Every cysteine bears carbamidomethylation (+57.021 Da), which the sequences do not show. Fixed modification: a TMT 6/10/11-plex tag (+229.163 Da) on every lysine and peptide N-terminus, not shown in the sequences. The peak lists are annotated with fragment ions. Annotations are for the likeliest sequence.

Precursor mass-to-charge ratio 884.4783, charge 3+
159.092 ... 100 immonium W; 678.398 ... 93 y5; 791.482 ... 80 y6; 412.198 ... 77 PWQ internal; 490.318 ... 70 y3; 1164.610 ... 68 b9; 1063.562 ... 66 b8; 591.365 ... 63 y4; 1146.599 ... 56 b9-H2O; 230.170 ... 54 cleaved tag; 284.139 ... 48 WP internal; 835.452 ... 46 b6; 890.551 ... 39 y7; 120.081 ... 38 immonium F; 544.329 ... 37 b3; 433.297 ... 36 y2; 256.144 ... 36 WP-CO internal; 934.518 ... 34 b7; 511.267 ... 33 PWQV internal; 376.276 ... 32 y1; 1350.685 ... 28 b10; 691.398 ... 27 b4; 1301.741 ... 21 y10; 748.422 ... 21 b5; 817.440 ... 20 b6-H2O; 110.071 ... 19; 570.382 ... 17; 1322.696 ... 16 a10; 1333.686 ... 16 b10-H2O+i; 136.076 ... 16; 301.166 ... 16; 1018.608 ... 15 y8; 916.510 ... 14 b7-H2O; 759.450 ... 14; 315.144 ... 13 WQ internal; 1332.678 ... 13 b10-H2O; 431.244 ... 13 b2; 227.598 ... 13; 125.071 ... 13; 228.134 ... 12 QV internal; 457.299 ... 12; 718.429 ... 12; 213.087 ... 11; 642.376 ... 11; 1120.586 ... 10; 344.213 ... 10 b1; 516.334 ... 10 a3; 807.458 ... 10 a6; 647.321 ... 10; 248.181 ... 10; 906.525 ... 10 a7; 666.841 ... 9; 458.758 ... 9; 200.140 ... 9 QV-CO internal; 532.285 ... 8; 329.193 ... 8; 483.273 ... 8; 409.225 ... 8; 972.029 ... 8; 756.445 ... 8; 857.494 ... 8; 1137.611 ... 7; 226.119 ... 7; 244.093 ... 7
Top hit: NSLFGSVETWPWQVLSTGGK 99%
Modified residues: only the fixed ones; Monoisotopic mass: 2650.4161 Da; Bond coverage: 18 of 19; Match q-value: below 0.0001; From protein: Heme-binding protein 1 (Hebp1, Q9R257); Protein positions: 7-26; Species: Mus musculus; Neutral mass: 2650.413 Da

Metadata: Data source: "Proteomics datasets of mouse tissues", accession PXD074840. Species of origin: Mus musculus. Sample details: strain: C57BL/6N; sex: male and female mixed in TMT set. The proteins underwent trypsin digestion. Precursors were fragmented using HCD; instrument: Orbitrap Exploris 240.